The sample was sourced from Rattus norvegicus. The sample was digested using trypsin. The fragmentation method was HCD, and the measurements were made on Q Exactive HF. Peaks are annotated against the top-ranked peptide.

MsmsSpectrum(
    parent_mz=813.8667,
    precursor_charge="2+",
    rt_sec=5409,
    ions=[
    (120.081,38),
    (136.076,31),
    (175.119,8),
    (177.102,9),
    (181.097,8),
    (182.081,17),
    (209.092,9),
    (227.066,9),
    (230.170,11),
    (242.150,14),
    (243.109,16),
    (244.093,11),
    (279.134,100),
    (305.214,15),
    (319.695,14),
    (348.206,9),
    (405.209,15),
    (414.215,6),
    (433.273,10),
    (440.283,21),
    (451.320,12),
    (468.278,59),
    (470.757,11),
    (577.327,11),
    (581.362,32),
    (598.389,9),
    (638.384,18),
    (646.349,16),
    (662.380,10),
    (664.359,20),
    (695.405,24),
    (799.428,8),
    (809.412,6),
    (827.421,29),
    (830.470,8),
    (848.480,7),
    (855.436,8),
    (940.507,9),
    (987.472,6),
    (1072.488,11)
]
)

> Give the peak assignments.
182.081 = y1; 279.134 = y2; 468.278 = b1; 581.362 = b2; 638.384 = b3; 695.405 = b4; 855.436 = b5; 1072.488 = b7; 440.283 = a1; 120.081 = immonium F; 136.076 = immonium Y; 305.214 = whole tag

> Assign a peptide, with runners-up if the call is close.
* [TMTpro]-YIGGC[Carbamidomethyl]C[Carbamidomethyl]GFEPY, 0.99

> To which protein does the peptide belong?
Betaine--homocysteine S-methyltransferase 1 (Bhmt, O09171), residues 295 to 305 (not unique: other genes encoding it, 2).

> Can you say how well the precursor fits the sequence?
The expected m/z is 813.8662, making the error +0.6 ppm.